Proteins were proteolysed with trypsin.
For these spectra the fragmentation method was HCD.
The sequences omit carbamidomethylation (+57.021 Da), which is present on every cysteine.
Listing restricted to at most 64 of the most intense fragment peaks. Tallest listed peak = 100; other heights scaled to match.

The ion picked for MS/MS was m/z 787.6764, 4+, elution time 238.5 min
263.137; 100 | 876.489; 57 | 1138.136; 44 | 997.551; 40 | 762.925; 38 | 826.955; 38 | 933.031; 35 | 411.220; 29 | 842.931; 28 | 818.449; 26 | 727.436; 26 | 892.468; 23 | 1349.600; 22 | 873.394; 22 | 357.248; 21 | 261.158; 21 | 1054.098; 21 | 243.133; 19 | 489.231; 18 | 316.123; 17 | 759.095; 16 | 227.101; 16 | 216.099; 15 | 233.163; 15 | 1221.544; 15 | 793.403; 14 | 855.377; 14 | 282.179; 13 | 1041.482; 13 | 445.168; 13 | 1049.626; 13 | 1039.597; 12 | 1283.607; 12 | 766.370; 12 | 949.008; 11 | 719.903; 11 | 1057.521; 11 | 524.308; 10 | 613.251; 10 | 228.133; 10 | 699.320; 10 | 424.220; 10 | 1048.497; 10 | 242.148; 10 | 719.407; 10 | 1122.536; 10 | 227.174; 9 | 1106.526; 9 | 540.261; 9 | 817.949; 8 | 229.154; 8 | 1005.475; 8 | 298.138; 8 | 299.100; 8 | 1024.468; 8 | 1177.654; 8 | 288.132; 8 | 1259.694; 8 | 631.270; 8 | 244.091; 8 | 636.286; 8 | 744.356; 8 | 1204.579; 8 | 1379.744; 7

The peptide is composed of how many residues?
A total of 28 residues.

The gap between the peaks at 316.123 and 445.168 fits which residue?
The interval measures 129.045 and matches glutamate (E), residue mass 129.043.

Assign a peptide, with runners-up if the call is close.
1. WEESVLEPALEIVQSFIQGHKPTATPIK [0.99]

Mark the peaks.
int EP at 227.101, int VQ at 228.133, int FI-CO at 233.163, int IQ at 242.148, int LE at 243.133, int FI at 261.158, int PAL at 282.179, a(2) at 288.132, int EPA at 298.138, b(2) at 316.123, y(3) at 357.248, int LEPA at 411.220, b(3) at 445.168, int PALEI at 524.308, b(5)-H2O at 613.251, b(5) at 631.270, y(13)++ at 719.407, y(13)++ isotope at 719.903, y(7) at 727.436, b(6) at 744.356, y(21)+++ at 759.095, y(14)++ at 762.925, y(15)-H2O++ at 817.949, y(15)-NH3++ at 818.449, y(15)++ at 826.955, b(7)-H2O at 855.377, b(7) at 873.394, y(16)++ at 876.489, y(17)++ at 933.031, y(18)++ at 997.551, b(9) at 1041.482, y(19)++ at 1054.098, y(21)++ at 1138.136, y(11) at 1177.654, b(11) at 1283.607

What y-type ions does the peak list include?
y3, y7, y11, y13, y14, y15, y16, y17, y18, y19 and y21.

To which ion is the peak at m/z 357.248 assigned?
The ion y(3) accounts for m/z 357.248: the last 3 residues (PIK), charge 1+.

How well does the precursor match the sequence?
A theoretical m/z of 787.6736 puts the error at +3.6 ppm.